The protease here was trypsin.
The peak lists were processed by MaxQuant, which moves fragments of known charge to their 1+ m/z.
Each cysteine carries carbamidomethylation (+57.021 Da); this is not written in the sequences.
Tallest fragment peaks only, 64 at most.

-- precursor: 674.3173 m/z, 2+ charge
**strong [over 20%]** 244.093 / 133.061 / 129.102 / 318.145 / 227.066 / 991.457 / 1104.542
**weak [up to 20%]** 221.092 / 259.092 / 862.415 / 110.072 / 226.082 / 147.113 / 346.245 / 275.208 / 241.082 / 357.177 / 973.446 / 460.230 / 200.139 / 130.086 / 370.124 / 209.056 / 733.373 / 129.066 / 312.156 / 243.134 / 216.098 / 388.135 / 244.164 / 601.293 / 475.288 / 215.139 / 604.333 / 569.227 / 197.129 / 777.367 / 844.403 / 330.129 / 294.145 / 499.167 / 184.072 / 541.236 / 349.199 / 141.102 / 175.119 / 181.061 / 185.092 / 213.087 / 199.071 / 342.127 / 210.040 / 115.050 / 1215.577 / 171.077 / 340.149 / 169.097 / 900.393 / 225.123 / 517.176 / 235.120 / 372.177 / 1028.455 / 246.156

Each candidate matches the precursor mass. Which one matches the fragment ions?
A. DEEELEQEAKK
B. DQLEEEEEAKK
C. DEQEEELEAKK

Selected: B, DQLEEEEEAKK.

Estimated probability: 99%
Matched peaks: 129.102 is y(1)-18, 130.086 is y(1)-17, 147.113 is y(1), 200.139 is int(AK), 215.139 is int(LE-28), 216.098 is a(2), 225.123 is int(LE-18), 226.082 is b(2)-18, 227.066 is b(2)-17, 241.082 is int(EE-18), 243.134 is int(LE), 244.093 is b(2), 259.092 is int(EE), 275.208 is y(2), 330.129 is int(EEA), 340.149 is b(3)-17, 346.245 is y(3), 357.177 is b(3), 370.124 is int(EEE-18), 372.177 is int(LEE), 388.135 is int(EEE), 475.288 is y(4), 517.176 is int(EEEE), 604.333 is y(5), 733.373 is y(6), 844.403 is y(7)-18, 862.415 is y(7), 973.446 is y(8)-18, 991.457 is y(8), 1104.542 is y(9), 1215.577 is y(10)-17